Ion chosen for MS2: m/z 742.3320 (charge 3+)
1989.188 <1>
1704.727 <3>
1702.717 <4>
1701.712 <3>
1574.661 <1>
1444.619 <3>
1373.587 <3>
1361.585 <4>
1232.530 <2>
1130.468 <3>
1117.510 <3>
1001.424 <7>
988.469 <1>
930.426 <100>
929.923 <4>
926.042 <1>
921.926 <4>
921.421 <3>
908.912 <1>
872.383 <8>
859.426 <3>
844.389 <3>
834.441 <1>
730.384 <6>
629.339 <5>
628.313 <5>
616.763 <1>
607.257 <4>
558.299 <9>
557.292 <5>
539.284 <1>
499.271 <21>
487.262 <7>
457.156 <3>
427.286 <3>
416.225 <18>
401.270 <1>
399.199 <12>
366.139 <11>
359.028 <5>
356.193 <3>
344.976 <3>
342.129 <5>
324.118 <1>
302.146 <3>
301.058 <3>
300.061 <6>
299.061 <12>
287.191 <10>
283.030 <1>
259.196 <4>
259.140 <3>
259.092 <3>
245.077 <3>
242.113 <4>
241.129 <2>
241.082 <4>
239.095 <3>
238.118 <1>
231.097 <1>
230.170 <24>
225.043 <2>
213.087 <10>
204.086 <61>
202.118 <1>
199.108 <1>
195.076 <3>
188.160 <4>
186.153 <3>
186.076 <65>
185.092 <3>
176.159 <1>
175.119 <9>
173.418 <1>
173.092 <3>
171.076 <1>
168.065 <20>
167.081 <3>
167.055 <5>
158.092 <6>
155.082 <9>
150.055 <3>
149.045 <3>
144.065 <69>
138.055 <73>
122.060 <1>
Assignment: [+229.1629]-GPDEDEEETAAAPGSR + O-linked sugar of composition HexNAc1Hex1 (+365.132 Da) (site open) (very likely)
Fragment annotation:
* 930.43 = Y0++
* 138.06 = oxonium HexNAc fragment
* 144.07 = oxonium HexNAc fragment
* 186.08 = oxonium HexNAc-H2O
* 204.09 = oxonium HexNAc
* 230.17 = tag ion
* 499.27 = b(3)
* 168.07 = oxonium HexNAc-2H2O
* 416.23 = y(4)
* 399.20 = y(4)-NH3
* 366.14 = oxonium HexHexNAc
* 213.09 = internal-PD
* 287.19 = b(1)
* 558.30 = y(6)
* 155.08 = internal-PG
* 175.12 = y(1)
* 872.38 = b(6)
* 487.26 = y(5)
* 1001.42 = b(7)
* 730.38 = y(8)
* 158.09 = y(1)-NH3
* 628.31 = b(4)
* 629.34 = y(7)
* 342.13 = internal-PDE
* 241.08 = internal-EE-H2O
* 259.20 = a(1)
* 1361.59 = y(13)
* 242.11 = internal-PGS
* 185.09 = internal-PD-CO
* 245.08 = internal-DE
* 173.09 = internal-TA
* 259.09 = internal-EE
* 302.15 = y(3)-NH3
* 1373.59 = b(11)
* 1117.51 = y(11)
* 859.43 = y(9)
* 1130.47 = b(8)
* 1444.62 = b(12)
* 457.16 = internal-PDED
* 844.39 = a(6)
* 1232.53 = y(12)
* 324.12 = internal-PDE-H2O
* 231.10 = internal-ET
* 988.47 = y(10)

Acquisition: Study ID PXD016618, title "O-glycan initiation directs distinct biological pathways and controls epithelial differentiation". The sample was taken from Homo sapiens. Experimental condition: run type: fraction series; strain: HaCaT; material: keratinocyte cell line; extract: Jacalin lectin enriched desialylated O-glycopeptides; method: TMT10plex, Orbitrap Fusion, HCD/ETD; mixed conditions: wild type, GALNT1 knockout, GALNT2 knockout, GALNT3 knockout (three clones each); fraction: high pH wash. Protein cleavage by trypsin.